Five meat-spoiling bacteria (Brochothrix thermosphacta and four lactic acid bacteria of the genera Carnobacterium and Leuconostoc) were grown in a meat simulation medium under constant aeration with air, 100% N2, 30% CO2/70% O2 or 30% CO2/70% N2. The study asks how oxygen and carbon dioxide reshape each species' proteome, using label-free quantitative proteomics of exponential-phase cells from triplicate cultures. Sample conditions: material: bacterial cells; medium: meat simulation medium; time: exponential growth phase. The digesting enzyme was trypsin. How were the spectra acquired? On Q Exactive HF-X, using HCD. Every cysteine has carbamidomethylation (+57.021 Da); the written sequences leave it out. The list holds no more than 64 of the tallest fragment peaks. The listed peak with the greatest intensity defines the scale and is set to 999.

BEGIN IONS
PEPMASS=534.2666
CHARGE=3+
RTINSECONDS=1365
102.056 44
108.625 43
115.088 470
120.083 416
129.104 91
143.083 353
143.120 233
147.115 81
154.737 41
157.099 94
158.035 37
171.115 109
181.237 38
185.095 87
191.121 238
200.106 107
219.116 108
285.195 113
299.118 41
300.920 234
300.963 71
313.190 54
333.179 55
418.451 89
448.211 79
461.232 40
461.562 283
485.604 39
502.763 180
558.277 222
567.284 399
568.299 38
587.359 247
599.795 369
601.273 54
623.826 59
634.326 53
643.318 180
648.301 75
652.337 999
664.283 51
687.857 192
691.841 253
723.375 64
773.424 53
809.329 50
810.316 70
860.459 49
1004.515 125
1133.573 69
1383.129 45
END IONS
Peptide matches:
  FAPSPTAHKTDDGEK - 0.90
Modifications: none; Elemental formula: C69H105N19O25; Calculated mass: 1599.7529 Da; Mass error: +15.6 ppm; Share of listed intensity explained: 30%; Protein: Peptide chain release factor 3 (prfC, A0AAW9K0V8); Protein positions: 274-288; Taxon: Carnobacterium maltaromaticum; Order not fixed by the main ion series: F1-A2, P5-K9, T10-D11, G13-E14
Explained peaks: 102.056 (immonium E), 120.083 (immonium F), 129.104 (y1-H2O), 147.115 (y1), 191.121 (a2), 219.116 (b2), 333.179 (y3), 448.211 (y4), 461.562 (y13^3+), 599.795 (y11^2+), 643.318 (y12^2+), 664.283 (y6), 691.841 (y13^2+)